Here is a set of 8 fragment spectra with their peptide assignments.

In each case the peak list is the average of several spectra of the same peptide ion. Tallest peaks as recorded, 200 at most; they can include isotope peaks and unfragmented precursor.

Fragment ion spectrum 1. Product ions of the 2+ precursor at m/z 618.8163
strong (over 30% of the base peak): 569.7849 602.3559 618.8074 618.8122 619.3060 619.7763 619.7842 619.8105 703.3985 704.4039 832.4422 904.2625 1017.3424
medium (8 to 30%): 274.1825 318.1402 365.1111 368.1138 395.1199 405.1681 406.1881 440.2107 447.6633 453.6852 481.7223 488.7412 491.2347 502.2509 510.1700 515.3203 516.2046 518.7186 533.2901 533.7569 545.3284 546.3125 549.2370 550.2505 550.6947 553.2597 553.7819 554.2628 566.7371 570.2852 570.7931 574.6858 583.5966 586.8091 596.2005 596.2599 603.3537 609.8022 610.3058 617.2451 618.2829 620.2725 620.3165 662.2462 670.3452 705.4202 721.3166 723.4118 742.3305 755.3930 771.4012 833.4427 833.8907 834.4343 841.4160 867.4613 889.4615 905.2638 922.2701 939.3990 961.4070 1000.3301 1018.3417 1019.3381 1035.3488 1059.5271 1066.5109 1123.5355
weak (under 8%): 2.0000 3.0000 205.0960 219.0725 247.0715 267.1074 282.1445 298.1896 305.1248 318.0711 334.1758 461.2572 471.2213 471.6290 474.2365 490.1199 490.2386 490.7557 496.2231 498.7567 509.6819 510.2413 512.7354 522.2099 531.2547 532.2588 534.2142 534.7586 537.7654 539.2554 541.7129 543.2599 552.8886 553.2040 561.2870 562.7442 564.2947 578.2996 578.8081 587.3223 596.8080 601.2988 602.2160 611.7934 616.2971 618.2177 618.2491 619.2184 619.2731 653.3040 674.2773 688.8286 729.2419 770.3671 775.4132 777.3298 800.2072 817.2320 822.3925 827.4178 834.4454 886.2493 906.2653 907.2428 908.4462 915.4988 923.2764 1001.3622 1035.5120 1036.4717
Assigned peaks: 274.1825 = y2+ +VR, 545.3284 = y5+ +TGL, 602.3559 = y6+ +G, 703.3985 = y7+ +T, 832.4422 = y8+ +E, 490.2386 = y9++ +M(ox), 1066.5109 = y10+ +S, 533.7569 = y10++, 1123.5355 = y11+ +G, 405.1681 = b4+, 534.2142 = b5+ +E, 481.7223 = y9-NH3++, 1059.5271 = y11-CH4SO+, 553.2597 = y11-H2O++, 516.2046 = b5-H2O+, 674.2773 = b7-H2O+, 586.8091 = precursor-CH4SO++, 609.8022 = precursor-H2O++, 618.8074 = precursor++, 603.3537 = y6+ iso1, 610.3058 = precursor-H2O++ iso1, 704.4039 = y7+ iso1, 833.4427 = y8+ iso1, 834.4343 = y8+ iso2, 834.4454 = y8+ iso2
Plausible peptides:
  LGSM(ox)ETGTGLVR, probability 99%
Molecular formula: C50H89N15O19S
Explained intensity: 27%

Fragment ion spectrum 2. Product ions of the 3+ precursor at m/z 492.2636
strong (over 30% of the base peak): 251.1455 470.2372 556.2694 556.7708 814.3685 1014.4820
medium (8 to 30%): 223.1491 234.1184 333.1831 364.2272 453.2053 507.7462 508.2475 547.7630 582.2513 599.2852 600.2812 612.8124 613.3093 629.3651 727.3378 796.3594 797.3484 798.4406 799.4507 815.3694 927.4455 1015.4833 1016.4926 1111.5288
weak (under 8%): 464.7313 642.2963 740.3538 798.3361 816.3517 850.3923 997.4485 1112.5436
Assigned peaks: 333.1831 = y3+ +ASR, 470.2372 = y4+ +H, 599.2852 = y5+ +E, 727.3378 = y6+ +Q, 814.3685 = y7+ +S, 927.4455 = y8+ +L, 1014.4820 = y9+ +S, 507.7462 = y9++, 1111.5288 = y10+ +P, 556.2694 = y10++, 612.8124 = y11++ +I, 251.1455 = b2+ +LH, 364.2272 = b3+ +I, 453.2053 = y4-NH3+, 582.2513 = y5-NH3+, 796.3594 = y7-H2O+, 797.3484 = y7-NH3+, 997.4485 = y9-NH3+, 547.7630 = y10-NH3++, 223.1491 = a2+, 642.2963 = internal PSLSQE, 556.7708 = y10++ iso1, 600.2812 = y5+ iso1, 613.3093 = y11++ iso1, 815.3694 = y7+ iso1, 1015.4833 = y9+ iso1, 1016.4926 = y9+ iso2, 1112.5436 = y10+ iso1
Plausible peptides:
  LHIPSLSQEHASR, probability 99%
Molecular formula: C63H103N21O20
Explained intensity: 86%

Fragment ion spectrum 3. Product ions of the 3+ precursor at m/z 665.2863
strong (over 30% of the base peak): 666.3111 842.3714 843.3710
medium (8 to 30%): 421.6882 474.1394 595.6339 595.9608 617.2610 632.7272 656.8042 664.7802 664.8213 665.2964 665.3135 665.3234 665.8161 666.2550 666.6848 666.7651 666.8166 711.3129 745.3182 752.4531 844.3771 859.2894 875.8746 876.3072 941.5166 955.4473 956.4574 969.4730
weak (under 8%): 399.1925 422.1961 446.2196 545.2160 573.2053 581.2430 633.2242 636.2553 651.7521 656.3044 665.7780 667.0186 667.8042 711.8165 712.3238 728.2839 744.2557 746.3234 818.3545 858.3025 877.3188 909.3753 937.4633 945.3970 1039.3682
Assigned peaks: 399.1925 = y3+ +HDK, 617.2610 = y5+ +SM, 745.3182 = y6+ +Q, 842.3714 = y7+ +P, 421.6882 = y7++, 955.4473 = y8+ +L, 711.3129 = y12++, 818.3545 = y14++ +DV, 875.8746 = y15++ +D, 474.1394 = b4+, 573.2053 = b5+ +V, 876.3072 = b8+ +SDT, 1039.3682 = b9+ +Y, 858.3025 = b8-H2O+, 859.2894 = b8-NH3+, 545.2160 = a5+, 581.2430 = internal PQSMH, 422.1961 = y7++ iso1, 711.8165 = y12++ iso1, 712.3238 = y12++ iso2, 746.3234 = y6+ iso1, 843.3710 = y7+ iso1, 844.3771 = y7+ iso2, 877.3188 = b8+ iso1, 956.4574 = y8+ iso1
Plausible peptides:
  NEDDVSDTYLPQSMHDK, probability 99%
Molecular formula: C82H124N22O34S
Explained intensity: 52%

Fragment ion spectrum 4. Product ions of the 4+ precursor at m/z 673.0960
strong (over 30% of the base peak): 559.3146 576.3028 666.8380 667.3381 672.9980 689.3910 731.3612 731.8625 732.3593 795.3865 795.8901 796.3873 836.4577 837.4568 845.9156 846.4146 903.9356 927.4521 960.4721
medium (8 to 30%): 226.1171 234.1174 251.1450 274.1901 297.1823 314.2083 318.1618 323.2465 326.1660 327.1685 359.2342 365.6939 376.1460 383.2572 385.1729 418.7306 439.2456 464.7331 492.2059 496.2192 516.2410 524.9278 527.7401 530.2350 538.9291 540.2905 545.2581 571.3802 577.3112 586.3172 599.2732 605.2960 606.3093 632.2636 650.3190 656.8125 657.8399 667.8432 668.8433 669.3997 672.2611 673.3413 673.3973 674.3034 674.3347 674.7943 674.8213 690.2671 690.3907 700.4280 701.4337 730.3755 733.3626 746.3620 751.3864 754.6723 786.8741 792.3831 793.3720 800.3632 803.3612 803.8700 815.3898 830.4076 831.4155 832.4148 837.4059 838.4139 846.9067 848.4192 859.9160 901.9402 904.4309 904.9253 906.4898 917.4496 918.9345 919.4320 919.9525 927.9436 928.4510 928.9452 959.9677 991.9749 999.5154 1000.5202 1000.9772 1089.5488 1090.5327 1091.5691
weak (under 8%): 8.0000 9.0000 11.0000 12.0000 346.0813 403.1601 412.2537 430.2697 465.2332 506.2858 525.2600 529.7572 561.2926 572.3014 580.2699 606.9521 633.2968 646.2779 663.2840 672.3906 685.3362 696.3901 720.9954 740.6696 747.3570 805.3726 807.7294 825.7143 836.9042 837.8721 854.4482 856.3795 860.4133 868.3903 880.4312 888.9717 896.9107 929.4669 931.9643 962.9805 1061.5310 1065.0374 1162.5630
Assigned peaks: 359.2342 = y3+ +AIR, 430.2697 = y4+ +A, 559.3146 = y5+ +E, 666.8380 = y11++, 731.3612 = y12++ +E, 795.3865 = y13++ +Q, 845.9156 = y14++ +T, 927.4521 = y15++ +Y, 1000.9772 = y16++ +F, 251.1450 = b2+ +LH, 576.3028 = b5+ +PVE, 689.3910 = b6+ +I, 836.4577 = b7+ +F, 418.7306 = b7++, 999.5154 = b8+ +Y, 792.3831 = b13++, 1089.5488 = y9-NH3+, 657.8399 = y11-H2O++, 786.8741 = y13-NH3++, 836.9042 = y14-H2O++, 837.4059 = y14-NH3++, 991.9749 = y16-H2O++, 1162.5630 = y19-H2O++, 606.3093 = b10-NH3++, 918.9345 = b15-H2O++, 326.1660 = internal PVE, 439.2456 = internal PVEI, 525.2600 = internal IFYT, 586.3172 = internal PVEIF, 577.3112 = b5+ iso1, 667.3381 = y11++ iso1, 667.8432 = y11++ iso2, 690.3907 = b6+ iso1, 731.8625 = y12++ iso1, 732.3593 = y12++ iso2, 795.8901 = y13++ iso1, 796.3873 = y13++ iso2, 837.4568 = b7+ iso1, 846.4146 = y14++ iso1, 846.9067 = y14++ iso2, 919.4320 = b15-H2O++ iso1, 927.9436 = y15++ iso1, 928.4510 = y15++ iso2, 928.9452 = y15++ iso3, 1000.5202 = b8+ iso1
Plausible peptides:
  LHPVEIFYTQEPERDYLEAAIR, probability 99%
Molecular formula: C123H185N31O37
Explained intensity: 51%

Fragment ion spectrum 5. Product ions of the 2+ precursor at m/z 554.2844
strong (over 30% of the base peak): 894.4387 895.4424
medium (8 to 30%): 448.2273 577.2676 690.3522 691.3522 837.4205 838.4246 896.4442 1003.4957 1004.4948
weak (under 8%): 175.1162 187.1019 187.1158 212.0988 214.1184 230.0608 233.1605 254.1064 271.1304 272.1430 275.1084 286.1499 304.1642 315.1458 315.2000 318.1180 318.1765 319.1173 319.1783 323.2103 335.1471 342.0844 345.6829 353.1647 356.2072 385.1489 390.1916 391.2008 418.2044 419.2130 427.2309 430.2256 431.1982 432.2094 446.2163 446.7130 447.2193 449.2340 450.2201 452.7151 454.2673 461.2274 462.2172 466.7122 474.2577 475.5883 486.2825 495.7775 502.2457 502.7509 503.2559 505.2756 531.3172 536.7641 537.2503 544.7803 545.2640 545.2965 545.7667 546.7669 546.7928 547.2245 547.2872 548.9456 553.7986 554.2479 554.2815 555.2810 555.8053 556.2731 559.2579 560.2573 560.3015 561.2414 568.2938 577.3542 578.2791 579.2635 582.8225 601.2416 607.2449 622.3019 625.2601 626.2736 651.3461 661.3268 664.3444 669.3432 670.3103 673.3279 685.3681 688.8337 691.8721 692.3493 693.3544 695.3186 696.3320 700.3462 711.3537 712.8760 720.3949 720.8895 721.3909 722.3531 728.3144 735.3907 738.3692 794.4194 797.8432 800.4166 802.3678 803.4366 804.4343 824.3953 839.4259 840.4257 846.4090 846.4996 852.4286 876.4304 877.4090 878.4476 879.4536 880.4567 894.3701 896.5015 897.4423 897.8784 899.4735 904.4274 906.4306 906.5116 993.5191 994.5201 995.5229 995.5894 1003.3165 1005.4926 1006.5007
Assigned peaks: 175.1162 = y1+ +R, 335.1471 = y2+ +C(cam), 448.2273 = y3+ +L, 577.2676 = y4+ +E, 690.3522 = y5+ +I, 345.6829 = y5++, 837.4205 = y6+ +F, 419.2130 = y6++, 894.4387 = y7+ +G, 993.5191 = y8+ +V, 214.1184 = b2+ +NV, 418.2044 = b4+ +GF, 318.1180 = y2-NH3+, 431.1982 = y3-NH3+, 559.2579 = y4-H2O+, 673.3279 = y5-NH3+, 876.4304 = y7-H2O+, 877.4090 = y7-NH3+, 254.1064 = b3-NH3+, 545.2640 = precursor-H2O++, 545.7667 = precursor-NH3++, 554.2815 = precursor++, 304.1642 = internal VGF, 318.1765 = internal GFI, 390.1916 = internal FIE, 447.2193 = internal GFIE, 319.1173 = y2-NH3+ iso1, 391.2008 = internal FIE iso1, 432.2094 = y3-NH3+ iso1, 449.2340 = y3+ iso1, 578.2791 = y4+ iso1, 691.3522 = y5+ iso1, 692.3493 = y5+ iso2, 693.3544 = y5+ iso3, 838.4246 = y6+ iso1, 839.4259 = y6+ iso2, 840.4257 = y6+ iso3, 895.4424 = y7+ iso1, 896.4442 = y7+ iso2, 897.4423 = y7+ iso3, 994.5201 = y8+ iso1, 995.5229 = y8+ iso2
Plausible peptides:
  NVGFIELC(cam)R, probability 99%
Molecular formula: C48H78N14O14S
Explained intensity: 71%

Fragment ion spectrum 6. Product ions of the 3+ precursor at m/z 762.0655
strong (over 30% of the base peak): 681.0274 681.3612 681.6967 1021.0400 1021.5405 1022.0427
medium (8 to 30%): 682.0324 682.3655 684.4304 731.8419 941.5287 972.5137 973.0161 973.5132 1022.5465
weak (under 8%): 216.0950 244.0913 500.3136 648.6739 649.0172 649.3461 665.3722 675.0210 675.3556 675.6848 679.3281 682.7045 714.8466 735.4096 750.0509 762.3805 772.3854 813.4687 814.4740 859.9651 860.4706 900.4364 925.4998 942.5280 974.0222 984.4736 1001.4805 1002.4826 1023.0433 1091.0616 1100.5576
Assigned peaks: 500.3136 = y4+, 684.4304 = y6+ +AI, 813.4687 = y7+ +E, 941.5287 = y8+ +Q, 735.4096 = y13++, 972.5137 = y17++, 648.6739 = y17+++, 1021.0400 = y18++ +P, 681.0274 = y18+++, 244.0913 = b2+ +NE, 216.0950 = a2+, 649.0172 = y17+++ iso1, 649.3461 = y17+++ iso2, 681.3612 = y18+++ iso1, 681.6967 = y18+++ iso2, 682.0324 = y18+++ iso3, 814.4740 = y7+ iso1, 942.5280 = y8+ iso1, 973.0161 = y17++ iso1, 973.5132 = y17++ iso2, 974.0222 = y17++ iso3, 1021.5405 = y18++ iso1, 1022.0427 = y18++ iso2, 1022.5465 = y18++ iso3
Plausible peptides:
  NEPPETFSLQTVQEAIKPQK, probability 90%
Molecular formula: C101H162N26O34
Explained intensity: 83%

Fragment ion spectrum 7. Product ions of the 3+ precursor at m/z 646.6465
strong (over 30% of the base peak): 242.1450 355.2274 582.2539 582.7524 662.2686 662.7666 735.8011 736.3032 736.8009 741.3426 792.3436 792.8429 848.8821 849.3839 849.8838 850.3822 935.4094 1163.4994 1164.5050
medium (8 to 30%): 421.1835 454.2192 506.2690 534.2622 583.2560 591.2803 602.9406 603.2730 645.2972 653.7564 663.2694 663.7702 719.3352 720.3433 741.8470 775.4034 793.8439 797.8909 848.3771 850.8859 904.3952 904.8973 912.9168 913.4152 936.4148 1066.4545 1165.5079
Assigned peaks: 454.2192 = y4+, 591.2803 = y5+ +H, 719.3352 = y6+ +Q, 848.3771 = y7+ +E, 935.4094 = y8+ +S, 1066.4545 = y9+ +M, 1163.4994 = y10+ +P, 582.2539 = y10++, 662.2686 = y11++ +C(cam), 735.8011 = y12++ +F, 792.3436 = y13++ +L, 848.8821 = y14++ +L, 912.9168 = y15++ +Q, 242.1450 = b2+ +LQ, 355.2274 = b3+ +L, 775.4034 = b6+ +LFC(cam), 653.7564 = y11-NH3++, 904.3952 = y15-NH3++, 421.1835 = internal LFC(cam), 534.2622 = internal LLFC(cam), 582.7524 = y10++ iso1, 583.2560 = y10++ iso2, 662.7666 = y11++ iso1, 663.2694 = y11++ iso2, 663.7702 = y11++ iso3, 720.3433 = y6+ iso1, 736.3032 = y12++ iso1, 736.8009 = y12++ iso2, 792.8429 = y13++ iso1, 849.3839 = y14++ iso1, 849.8838 = y14++ iso2, 850.3822 = y14++ iso3, 904.8973 = y15-NH3++ iso1, 913.4152 = y15++ iso1, 936.4148 = y8+ iso1, 1164.5050 = y10+ iso1, 1165.5079 = y10+ iso2
Plausible peptides:
  LQLLFC(cam)PMSEQHSGYK, probability 99%
Molecular formula: C86H132N22O25S2
Explained intensity: 89%

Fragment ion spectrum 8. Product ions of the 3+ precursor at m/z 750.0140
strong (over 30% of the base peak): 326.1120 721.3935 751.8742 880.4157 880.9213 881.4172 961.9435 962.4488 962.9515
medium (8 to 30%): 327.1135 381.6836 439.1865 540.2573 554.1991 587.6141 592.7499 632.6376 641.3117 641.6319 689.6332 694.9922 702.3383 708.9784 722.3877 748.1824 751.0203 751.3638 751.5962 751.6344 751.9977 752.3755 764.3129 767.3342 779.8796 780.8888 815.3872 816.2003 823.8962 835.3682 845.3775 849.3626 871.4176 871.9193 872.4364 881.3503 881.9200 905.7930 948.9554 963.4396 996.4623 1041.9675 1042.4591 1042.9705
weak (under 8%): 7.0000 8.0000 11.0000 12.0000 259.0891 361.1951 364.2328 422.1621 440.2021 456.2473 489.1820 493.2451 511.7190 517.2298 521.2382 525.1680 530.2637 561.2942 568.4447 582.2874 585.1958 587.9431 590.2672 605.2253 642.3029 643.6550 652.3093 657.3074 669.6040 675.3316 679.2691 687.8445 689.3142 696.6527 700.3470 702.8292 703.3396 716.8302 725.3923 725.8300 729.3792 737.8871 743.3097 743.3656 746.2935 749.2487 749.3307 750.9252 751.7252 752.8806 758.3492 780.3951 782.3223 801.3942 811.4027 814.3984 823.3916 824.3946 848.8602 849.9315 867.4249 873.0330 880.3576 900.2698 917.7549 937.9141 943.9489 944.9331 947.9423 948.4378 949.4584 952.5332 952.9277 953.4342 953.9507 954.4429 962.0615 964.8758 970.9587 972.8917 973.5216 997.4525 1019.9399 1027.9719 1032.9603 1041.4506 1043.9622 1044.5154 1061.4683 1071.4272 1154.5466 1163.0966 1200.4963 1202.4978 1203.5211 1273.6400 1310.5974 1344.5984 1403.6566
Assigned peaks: 326.1120 = y2+ +C(cam)F, 489.1820 = y3+ +Y, 764.3129 = y13++, 364.2328 = b3+ +LLH, 721.3935 = b7+, 361.1951 = b7++, 540.2573 = b10++ +PC(cam)T, 652.3093 = b12++ +SH, 779.8796 = b15++ +VVG, 823.3916 = b16++ +S, 880.4157 = b17++ +N, 961.9435 = b18++ +Y, 1041.9675 = b19++ +C(cam), 585.1958 = y4-H2O+, 801.3942 = b8-NH3+, 1061.4683 = b10-H2O+, 814.3984 = b16-H2O++, 871.4176 = b17-H2O++, 952.9277 = b18-H2O++, 1032.9603 = b19-H2O++, 422.1621 = internal GSNY, 525.1680 = internal SNYC(cam), 327.1135 = y2+ iso1, 722.3877 = b7+ iso1, 823.8962 = b16++ iso1, 824.3946 = b16++ iso2, 871.9193 = b17-H2O++ iso1, 880.9213 = b17++ iso1, 881.4172 = b17++ iso2, 881.9200 = b17++ iso3, 953.4342 = b18-H2O++ iso1, 953.9507 = b18-H2O++ iso2, 954.4429 = b18-H2O++ iso3, 962.4488 = b18++ iso1, 962.9515 = b18++ iso2, 963.4396 = b18++ iso3, 1042.4591 = b19++ iso1, 1042.9705 = b19++ iso2
Plausible peptides:
  LLHGSNVPC(cam)TSHVVGSNYC(cam)F, probability 90%
Molecular formula: C97H146N28O30S2
Explained intensity: 50%

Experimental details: Biological source: Zea mays. Fragmentation: CID.